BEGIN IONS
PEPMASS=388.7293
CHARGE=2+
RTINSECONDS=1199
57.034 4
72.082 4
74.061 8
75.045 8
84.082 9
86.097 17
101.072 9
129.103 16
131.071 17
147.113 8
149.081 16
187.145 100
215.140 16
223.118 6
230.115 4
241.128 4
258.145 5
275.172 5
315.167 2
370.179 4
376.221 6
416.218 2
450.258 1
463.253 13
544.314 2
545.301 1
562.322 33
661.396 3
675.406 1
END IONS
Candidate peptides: {"TIVSTQK": "almost certain"}
PTMs: none | Elemental formula: C33H61N9O12 | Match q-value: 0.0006 | Protein match: 60S ribosomal protein L6, putative (PF3D7_1323100, Q8IE85) | Organism: Plasmodium falciparum | Neutral mass: 775.444 Da | Order taken from the database: none
Annotation: {"imm V": 72.08, "a1": 74.06, "imm K-17": 84.08, "imm L/I": 86.10, "imm Q": 101.07, "y1-18": 129.10, "y1": 147.11, "a2": 187.15, "b2": 215.14, "int. TQ": 230.12, "y2-17": 258.15, "y2": 275.17, "y3": 376.22, "int. VSTQ": 416.22, "y4": 463.25, "y5-18": 544.31, "y5": 562.32, "y6": 675.41}

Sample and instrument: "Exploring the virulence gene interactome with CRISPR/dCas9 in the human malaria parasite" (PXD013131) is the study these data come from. Sample organism: Plasmodium falciparum 3D7. Proteins were cut into peptides with trypsin. Setup: Q Exactive HF-X, HCD.